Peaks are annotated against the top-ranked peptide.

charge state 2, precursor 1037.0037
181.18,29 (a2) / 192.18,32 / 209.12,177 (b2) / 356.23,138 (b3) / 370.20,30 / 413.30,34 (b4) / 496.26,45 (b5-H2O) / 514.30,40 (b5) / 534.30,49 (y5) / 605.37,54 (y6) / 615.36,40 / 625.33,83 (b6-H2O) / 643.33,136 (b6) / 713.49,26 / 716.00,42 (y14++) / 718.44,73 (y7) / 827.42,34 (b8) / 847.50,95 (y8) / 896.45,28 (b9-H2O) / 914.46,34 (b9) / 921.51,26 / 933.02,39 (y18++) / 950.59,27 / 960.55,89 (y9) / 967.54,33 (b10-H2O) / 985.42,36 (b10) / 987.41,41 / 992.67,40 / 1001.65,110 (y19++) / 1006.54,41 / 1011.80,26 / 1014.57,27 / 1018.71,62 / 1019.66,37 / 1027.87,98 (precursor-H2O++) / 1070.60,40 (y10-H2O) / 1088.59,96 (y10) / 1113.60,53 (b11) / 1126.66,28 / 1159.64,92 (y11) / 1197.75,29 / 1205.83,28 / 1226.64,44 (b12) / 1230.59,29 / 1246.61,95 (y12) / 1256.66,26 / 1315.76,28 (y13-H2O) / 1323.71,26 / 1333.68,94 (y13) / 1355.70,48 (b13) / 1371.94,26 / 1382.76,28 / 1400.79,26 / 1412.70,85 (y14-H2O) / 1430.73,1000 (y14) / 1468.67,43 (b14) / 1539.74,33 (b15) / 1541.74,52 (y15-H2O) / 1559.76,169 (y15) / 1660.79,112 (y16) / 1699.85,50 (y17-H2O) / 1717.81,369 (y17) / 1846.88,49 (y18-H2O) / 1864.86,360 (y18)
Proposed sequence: AHFGTEPSSAQIELASSQGR [0.99]
Mods: none | Formula: C87H137N27O32 | Calculated monoisotopic mass: 2071.9923 Da | Intensity explained: 86% | Bond coverage: 15 of 19 | Source protein: Reticulon (RTN4, A0ABM5FDJ8) | Protein positions: 664-683 | Residues whose order the peaks leave open: S16-R20

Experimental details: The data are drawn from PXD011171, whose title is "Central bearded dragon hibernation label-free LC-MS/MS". Taxon: Pogona vitticeps. Tissue homogenized in RIPA buffer with protease inhibitors, trypsin digestion, nanoLC C18 60 min gradient, Orbitrap Fusion Lumos positive DDA, HCD with ion-trap MS2, label-free quantification, Mascot search. Peptides were produced with trypsin as the protease. The spectra were recorded on Orbitrap Fusion Lumos. Fragment tolerance: 0.5 m/z.